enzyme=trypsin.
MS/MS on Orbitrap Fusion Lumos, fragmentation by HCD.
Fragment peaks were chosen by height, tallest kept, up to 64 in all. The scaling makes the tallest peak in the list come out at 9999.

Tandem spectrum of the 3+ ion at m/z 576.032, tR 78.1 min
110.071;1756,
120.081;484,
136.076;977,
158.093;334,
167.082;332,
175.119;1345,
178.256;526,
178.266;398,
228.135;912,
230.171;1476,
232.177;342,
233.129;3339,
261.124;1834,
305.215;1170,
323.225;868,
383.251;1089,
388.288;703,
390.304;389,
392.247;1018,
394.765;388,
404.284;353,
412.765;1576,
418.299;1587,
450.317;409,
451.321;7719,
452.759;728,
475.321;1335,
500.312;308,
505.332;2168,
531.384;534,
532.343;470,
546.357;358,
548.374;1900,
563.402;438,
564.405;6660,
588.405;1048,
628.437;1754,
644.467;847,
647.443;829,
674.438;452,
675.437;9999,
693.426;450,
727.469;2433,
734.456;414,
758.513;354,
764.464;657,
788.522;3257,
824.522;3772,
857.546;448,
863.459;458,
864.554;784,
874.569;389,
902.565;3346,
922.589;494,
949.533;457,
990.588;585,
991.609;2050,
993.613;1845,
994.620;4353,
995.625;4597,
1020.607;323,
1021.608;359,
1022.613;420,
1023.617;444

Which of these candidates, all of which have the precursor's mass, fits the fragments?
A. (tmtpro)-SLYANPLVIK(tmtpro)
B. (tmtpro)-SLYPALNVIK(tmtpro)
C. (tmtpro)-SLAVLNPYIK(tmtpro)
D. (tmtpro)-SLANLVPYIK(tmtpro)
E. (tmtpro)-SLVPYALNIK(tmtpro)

C

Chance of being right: 0.99
Fragment annotation:
- y(1), 451.321
- y(2), 564.405
- y(3), 727.469
- y(4), 824.522
- y(4)^2, 412.765
- b(1), 392.247
- b(2), 505.332
- b(4), 675.437
- b(5), 788.522
- b(6), 902.565
- a(3), 548.374
- a(4), 647.443
- a(6), 874.569
- int(LN), 228.135
- int(PY-CO), 233.129
- int(PY), 261.124
- imm(Y), 136.076
- cleaved tag, 305.215